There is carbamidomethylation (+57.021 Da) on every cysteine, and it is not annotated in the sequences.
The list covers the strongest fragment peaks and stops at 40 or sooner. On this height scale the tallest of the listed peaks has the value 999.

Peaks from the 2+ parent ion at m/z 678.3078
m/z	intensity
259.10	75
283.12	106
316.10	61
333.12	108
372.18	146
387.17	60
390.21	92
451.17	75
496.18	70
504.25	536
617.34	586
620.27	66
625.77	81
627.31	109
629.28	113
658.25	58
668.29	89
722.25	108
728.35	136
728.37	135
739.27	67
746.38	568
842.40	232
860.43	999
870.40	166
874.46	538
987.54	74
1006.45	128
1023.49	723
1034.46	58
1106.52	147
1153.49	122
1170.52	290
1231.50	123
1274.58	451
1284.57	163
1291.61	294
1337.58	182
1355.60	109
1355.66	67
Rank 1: ANM(+15.99)YNELNNTR [high]
Elemental formula: C54H86N18O21S
Calculated mass: 1354.5936 Da
Mass error: +5.5 ppm
Share of listed intensity explained: 60%
Labelled peaks:
259.10	75	none
283.12	106	none
316.10	61	b3-17
333.12	108	b3
372.18	146	none
387.17	60	none
390.21	92	y3
451.17	75	none
496.18	70	b4
504.25	536	y4
617.34	586	y5
620.27	66	none
625.77	81	none
627.31	109	none
629.28	113	none
658.25	58	none
668.29	89	none
722.25	108	b6-17
728.35	136	none
728.37	135	y6-18
739.27	67	b6
746.38	568	y6
842.40	232	none
860.43	999	y7
870.40	166	none
874.46	538	none
987.54	74	none
1006.45	128	y8-17
1023.49	723	y8
1034.46	58	none
1106.52	147	y9-64
1153.49	122	y9-17
1170.52	290	y9
1231.50	123	none
1274.58	451	none
1284.57	163	y10
1291.61	294	none
1337.58	182	none
1355.60	109	precursor
1355.66	67	none

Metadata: The digesting enzyme was trypsin. Instrument of acquisition: timsTOF Pro.